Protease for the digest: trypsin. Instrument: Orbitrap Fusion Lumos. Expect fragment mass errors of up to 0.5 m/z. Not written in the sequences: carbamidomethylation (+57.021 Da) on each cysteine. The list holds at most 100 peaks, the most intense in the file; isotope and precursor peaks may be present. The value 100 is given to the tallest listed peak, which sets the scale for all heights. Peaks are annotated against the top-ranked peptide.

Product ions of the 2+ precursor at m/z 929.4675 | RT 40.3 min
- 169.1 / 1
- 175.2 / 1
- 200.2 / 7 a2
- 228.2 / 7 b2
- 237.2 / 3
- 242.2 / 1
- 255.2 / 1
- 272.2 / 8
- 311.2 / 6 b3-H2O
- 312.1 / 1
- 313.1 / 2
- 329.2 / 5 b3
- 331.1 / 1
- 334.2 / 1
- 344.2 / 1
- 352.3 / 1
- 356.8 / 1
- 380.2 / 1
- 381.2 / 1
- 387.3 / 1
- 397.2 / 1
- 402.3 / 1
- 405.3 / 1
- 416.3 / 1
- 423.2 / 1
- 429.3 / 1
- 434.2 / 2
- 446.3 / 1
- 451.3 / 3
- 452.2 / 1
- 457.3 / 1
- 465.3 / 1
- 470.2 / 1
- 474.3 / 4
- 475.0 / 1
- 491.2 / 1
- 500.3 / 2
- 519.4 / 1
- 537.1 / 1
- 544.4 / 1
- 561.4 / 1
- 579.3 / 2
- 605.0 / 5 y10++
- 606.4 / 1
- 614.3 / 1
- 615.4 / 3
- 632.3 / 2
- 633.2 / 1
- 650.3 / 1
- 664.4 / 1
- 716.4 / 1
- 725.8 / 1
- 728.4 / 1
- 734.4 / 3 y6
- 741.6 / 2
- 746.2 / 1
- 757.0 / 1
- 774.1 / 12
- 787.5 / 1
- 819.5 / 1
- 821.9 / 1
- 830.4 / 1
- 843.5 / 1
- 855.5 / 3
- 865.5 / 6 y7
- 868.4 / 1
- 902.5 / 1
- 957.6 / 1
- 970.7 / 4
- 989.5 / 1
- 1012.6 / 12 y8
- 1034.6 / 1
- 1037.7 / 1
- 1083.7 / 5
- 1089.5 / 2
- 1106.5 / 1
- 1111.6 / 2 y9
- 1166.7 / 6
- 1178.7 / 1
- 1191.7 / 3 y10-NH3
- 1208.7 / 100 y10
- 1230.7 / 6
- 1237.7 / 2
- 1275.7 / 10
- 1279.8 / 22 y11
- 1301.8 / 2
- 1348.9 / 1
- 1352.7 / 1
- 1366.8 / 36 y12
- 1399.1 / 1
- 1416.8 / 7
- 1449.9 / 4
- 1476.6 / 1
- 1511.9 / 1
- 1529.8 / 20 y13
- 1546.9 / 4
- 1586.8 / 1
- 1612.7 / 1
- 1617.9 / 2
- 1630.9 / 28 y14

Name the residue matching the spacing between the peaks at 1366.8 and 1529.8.
The residue matching the gap of 163.0 is tyrosine (Y), residue mass 163.1.

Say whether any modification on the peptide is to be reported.
No modification to report.

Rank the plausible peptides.
1. NITYSAPVFMEMSIVR: 0.99

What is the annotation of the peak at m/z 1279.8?
The peak at m/z 1279.8 belongs to y11, i.e. the last 11 residues (APVFMEMSIVR), charge 1+.

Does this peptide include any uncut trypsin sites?
Missed cleavages: none.